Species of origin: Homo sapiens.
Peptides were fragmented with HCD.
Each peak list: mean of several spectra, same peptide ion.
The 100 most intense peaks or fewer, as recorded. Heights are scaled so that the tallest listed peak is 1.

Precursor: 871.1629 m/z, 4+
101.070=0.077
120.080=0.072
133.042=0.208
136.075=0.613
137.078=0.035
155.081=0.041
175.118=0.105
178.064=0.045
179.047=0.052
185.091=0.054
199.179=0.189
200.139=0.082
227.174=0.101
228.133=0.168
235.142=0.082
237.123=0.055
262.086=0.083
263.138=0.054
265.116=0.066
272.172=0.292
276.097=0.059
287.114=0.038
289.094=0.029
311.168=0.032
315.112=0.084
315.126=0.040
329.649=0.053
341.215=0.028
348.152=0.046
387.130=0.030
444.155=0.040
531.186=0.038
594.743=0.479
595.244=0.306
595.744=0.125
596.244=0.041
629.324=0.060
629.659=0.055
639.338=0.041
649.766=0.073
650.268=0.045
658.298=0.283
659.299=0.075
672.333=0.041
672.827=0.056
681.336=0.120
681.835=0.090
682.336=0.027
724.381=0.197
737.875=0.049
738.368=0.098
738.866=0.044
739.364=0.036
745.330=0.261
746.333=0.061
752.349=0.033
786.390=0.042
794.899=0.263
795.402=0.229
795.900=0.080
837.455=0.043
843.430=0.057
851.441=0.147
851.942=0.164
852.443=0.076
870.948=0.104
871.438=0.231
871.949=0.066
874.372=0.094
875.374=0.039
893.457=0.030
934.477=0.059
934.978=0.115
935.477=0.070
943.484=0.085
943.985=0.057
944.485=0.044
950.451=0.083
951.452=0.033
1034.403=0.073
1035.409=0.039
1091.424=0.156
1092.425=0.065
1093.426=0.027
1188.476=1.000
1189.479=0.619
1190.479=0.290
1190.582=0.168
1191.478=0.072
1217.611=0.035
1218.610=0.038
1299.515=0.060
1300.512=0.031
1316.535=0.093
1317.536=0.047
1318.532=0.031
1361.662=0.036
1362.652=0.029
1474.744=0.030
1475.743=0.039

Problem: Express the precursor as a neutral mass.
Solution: 3480.622 Da, i.e. (m/z − 1.00728) × 4.

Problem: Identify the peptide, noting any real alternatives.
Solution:
1) LLNNC(cam)HPTPGLSGINLTTYVQPGC(cam)ESPC(cam)EPR: high

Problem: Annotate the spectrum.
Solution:
  101.070 Imm-Q
  133.042 Imm-C(cam)
  136.075 Imm-Y
  137.078 Imm-Y M+1
  155.081 PG internal
  175.118 y(1)
  185.091 SP internal
  199.179 a(2)
  200.139 LN-CO internal
  227.174 b(2)
  228.133 LN internal
  235.142 YV-CO internal
  237.123 TY-CO internal
  263.138 YV internal
  265.116 TY internal
  272.172 y(2)
  315.112 PGC(cam) internal
  329.649 y(5)^2
  341.215 b(3)
  387.130 PC(cam)E internal
  444.155 PGC(cam)E internal
  531.186 PGC(cam)ES internal
  594.743 y(10)^2
  595.244 y(10)^2 M+1
  595.744 y(10)^2 M+2
  596.244 y(10)^2 M+3
  649.766 y(11)-H2O^2
  650.268 y(11)-H2O^2 M+1
  658.298 y(5)
  659.299 y(5) M+1
  672.333 b(13)-H2O^2
  672.827 b(13)-NH3^2
  681.336 b(13)^2
  681.835 b(13)^2 M+1
  682.336 b(13)^2 M+2
  737.875 b(14)^2
  745.330 y(6)
  746.333 y(6) M+1
  752.349 b(6)
  786.390 b(15)-NH3^2
  794.899 b(15)^2
  795.402 b(15)^2 M+1
  795.900 b(15)^2 M+2
  851.441 b(16)^2
  851.942 b(16)^2 M+1
  852.443 b(16)^2 M+2
  874.372 y(7)
  875.374 y(7) M+1
  893.457 b(17)-NH3^2
  943.484 b(18)-H2O^2
  943.985 b(18)-H2O^2 M+1
  944.485 b(18)-H2O^2 M+2
  950.451 b(8)
  951.452 b(8) M+1
  1034.403 y(8)
  1035.409 y(8) M+1
  1091.424 y(9)
  1092.425 y(9) M+1
  1093.426 y(9) M+2
  1188.476 y(10)
  1189.479 y(10) M+1
  1190.479 y(10) M+2
  1191.478 y(10) M+3
  1217.611 b(11)
  1218.610 b(11) M+1
  1299.515 y(11)-NH3
  1300.512 y(11)-NH3 M+1
  1316.535 y(11)
  1317.536 y(11) M+1
  1318.532 y(11) M+2
  1361.662 b(13)
  1362.652 b(13) M+1
  1474.744 b(14)
  1475.743 b(14) M+1